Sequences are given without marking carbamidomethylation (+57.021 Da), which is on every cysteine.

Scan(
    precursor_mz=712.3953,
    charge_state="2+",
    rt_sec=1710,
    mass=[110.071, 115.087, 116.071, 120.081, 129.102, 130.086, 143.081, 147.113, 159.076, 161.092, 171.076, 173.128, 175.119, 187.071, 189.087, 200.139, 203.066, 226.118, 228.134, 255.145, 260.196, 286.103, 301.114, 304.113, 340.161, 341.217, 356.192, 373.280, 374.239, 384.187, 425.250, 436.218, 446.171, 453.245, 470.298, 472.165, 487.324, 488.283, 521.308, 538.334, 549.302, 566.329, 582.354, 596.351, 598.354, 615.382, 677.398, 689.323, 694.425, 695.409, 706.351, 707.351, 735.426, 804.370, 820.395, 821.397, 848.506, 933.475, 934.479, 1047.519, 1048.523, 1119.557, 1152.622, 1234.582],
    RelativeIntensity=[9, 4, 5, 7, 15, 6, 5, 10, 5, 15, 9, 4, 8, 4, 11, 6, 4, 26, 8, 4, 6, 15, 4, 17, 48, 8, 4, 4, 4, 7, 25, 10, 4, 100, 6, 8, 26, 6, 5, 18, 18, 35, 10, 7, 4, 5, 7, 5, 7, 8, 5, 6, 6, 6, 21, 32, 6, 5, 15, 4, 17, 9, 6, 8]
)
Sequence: MENALIRPINPR
How sure: 0.90
Modified residues: none | Precursor error: -0.4 ppm | Backbone bonds with an ion: 5 of 11 | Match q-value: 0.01 | Residues whose order the peaks leave open: M1-E2, N3-A4, L5-R7, P8-N10
Peak identities: 175.12 [y1], 596.35 [y5], 582.35 [y10 2+], 446.17 [b4], 1152.62 [b10], 255.15 [y2-NH3], 735.43 [y6-NH3], 848.51 [y7-NH3]

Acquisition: Peptides were produced with trypsin as the protease. Mass spectrometer: Q Exactive HF-X.